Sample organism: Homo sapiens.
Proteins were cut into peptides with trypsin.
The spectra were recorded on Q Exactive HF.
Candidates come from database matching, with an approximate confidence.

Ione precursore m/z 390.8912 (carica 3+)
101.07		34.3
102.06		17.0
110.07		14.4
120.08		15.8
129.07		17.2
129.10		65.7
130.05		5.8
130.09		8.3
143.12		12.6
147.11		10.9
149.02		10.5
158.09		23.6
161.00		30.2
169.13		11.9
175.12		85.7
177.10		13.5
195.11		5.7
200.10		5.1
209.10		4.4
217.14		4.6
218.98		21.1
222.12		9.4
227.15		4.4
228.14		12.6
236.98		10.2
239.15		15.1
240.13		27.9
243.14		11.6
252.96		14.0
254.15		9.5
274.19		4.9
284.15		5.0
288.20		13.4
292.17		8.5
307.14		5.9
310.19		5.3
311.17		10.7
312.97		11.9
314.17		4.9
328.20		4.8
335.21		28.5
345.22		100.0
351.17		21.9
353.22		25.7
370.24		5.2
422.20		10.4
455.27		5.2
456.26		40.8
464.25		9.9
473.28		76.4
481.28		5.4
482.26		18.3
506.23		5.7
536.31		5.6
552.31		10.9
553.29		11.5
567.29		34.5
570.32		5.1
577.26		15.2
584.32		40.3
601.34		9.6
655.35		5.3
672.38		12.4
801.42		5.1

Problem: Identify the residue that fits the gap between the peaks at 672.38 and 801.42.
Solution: The interval measures 129.04 and matches glutamate (E), residue mass 129.04.

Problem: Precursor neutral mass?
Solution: First m/z − 1.00728, then × 3: 1169.652 Da.

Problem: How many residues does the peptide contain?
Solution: The peptide is 10 residues long.

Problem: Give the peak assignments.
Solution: 175.12 y1 | 288.20 y2 | 345.22 y3 | 473.28 y4 | 601.34 y5 | 672.38 y6 | 801.42 y7 | 370.24 b3 | 570.32 b5 | 158.09 y1-NH3 | 328.20 y3-NH3 | 455.27 y4-H2O | 456.26 y4-NH3 | 584.32 y5-NH3 | 655.35 y6-NH3 | 239.15 b2-H2O | 240.13 b2-NH3 | 120.08 b2-H2O^2+ | 353.22 b3-NH3 | 481.28 b4-H2O | 482.26 b4-NH3 | 552.31 b5-H2O | 553.29 b5-NH3 | 101.07 a1 | 200.10 internal AQ | 243.14 internal LE | 314.17 internal LEA | 102.06 Imm-E

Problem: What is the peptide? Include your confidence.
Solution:
1. QKLEAQQGLR [99%]

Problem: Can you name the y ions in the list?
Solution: y1, y2, y3, y4, y5, y6 and y7.

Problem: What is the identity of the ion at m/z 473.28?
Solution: mz=473.28; ion=y4; description=the last 4 residues (QGLR), charge 1+